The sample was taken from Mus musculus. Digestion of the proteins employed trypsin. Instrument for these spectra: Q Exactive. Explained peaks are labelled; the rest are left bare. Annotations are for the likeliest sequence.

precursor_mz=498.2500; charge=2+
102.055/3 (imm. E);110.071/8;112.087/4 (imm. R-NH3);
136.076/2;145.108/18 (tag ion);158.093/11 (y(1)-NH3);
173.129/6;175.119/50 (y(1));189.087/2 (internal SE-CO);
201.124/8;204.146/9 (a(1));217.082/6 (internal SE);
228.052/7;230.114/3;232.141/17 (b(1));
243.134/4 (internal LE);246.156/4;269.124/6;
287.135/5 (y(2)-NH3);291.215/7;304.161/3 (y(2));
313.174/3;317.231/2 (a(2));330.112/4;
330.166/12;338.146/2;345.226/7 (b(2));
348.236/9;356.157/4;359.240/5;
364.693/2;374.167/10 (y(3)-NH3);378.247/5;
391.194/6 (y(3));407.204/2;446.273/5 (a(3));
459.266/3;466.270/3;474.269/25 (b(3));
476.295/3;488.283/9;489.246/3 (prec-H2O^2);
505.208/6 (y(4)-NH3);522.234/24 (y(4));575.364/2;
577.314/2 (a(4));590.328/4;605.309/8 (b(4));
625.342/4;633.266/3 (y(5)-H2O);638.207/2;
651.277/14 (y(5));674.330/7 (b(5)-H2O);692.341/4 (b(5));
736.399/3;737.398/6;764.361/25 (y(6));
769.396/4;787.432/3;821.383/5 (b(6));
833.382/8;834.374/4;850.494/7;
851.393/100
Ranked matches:
* (itraq4)-SLEMSER (confidence 99%)
Modified residues: an iTRAQ 4-plex tag on the N-terminus
Monoisotopic mass: 994.4875 Da
Precursor mass error: -2.1 ppm
Intensity explained: 52%
Bonds covered: 6 of 6
Protein's organism: Mus musculus
Order not shown by the fragments: none